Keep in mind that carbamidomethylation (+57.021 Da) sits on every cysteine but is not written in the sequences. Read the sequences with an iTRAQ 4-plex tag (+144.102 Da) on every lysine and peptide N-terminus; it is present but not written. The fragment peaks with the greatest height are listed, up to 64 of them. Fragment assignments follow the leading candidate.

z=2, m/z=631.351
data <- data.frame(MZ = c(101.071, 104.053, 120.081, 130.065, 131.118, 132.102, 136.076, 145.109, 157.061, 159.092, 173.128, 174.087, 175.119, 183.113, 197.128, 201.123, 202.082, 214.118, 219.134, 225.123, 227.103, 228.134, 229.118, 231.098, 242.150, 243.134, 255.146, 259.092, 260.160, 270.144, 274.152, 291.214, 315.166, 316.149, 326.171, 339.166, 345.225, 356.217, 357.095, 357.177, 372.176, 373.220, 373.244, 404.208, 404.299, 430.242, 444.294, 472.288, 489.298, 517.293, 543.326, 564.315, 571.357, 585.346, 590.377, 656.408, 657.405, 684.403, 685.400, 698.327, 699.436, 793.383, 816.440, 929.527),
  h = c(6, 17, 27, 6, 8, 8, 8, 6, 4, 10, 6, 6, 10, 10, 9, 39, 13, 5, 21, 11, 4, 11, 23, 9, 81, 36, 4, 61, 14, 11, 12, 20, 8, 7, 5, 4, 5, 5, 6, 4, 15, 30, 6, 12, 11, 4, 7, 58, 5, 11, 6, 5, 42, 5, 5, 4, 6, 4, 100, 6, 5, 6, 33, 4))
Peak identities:
y(1) +L	132.102
y(2) +S	219.134
b(1) +E	274.152
b(2) +V	373.220
b(3) +V	472.288
b(4) +V	571.357
b(5) +N	685.400
b(6) +M	816.440
b(7) +L	929.527
y(2)-H2O	201.123
y(3)-H2O	315.166
y(3)-NH3	316.149
a(2)	345.225
a(3)	444.294
a(5)	657.405
int. NS-CO	174.087
int. NS	202.082
int. VN	214.118
int. LN	228.134
imm(M)	104.053
whole tag	145.109
ID: EVVVNMLNSL, probability 99%
Elemental formula: C52[13C]3H96N13[15N]O17S
Theoretical neutral mass: 1260.6870 Da
Backbone bonds with an ion: 9 of 9
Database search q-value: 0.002
Protein's organism: Mus musculus
Measured neutral mass: 1260.687 Da
Termini: one end was not made by the enzyme
Residues the ladder does not order: none

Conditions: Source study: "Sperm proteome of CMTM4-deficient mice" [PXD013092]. The specimen is from Mus musculus. Digestion was done with trypsin. Recorded on Q Exactive.